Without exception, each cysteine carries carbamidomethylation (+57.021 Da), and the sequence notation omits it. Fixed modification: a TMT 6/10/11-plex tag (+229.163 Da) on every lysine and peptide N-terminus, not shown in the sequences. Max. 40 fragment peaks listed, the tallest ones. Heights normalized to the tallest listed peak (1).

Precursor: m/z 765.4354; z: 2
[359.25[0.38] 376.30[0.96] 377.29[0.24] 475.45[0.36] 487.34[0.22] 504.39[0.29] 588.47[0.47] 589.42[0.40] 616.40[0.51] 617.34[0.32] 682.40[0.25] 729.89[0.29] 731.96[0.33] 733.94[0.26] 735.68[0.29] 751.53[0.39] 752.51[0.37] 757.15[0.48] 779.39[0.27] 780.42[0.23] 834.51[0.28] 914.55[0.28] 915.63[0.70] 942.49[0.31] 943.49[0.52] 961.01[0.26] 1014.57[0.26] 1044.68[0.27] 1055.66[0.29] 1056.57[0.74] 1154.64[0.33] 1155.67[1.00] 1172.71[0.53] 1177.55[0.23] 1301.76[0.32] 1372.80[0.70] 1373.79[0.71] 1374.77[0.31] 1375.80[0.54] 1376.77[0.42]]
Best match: EQEYYLVK (confidence 99%)
Calculated monoisotopic mass: 1528.8543 Da
Explained intensity: 31%
Bond coverage: 7 of 7
Measured neutral mass: 1528.856 Da
Order taken from the database: none
Peak labels:
  376.30 y1
  475.45 y2
  588.47 y3
  751.53 y4
  914.55 y5
  359.25 b1
  487.34 b2
  616.40 b3
  779.39 b4
  942.49 b5
  1055.66 b6
  1154.64 b7
  377.29 y1 M+1

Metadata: The sample comes from Homo sapiens. Enzymatic digestion was performed using trypsin. Setup: Orbitrap Fusion Lumos, CID. Expect fragment mass errors of up to 0.5 m/z.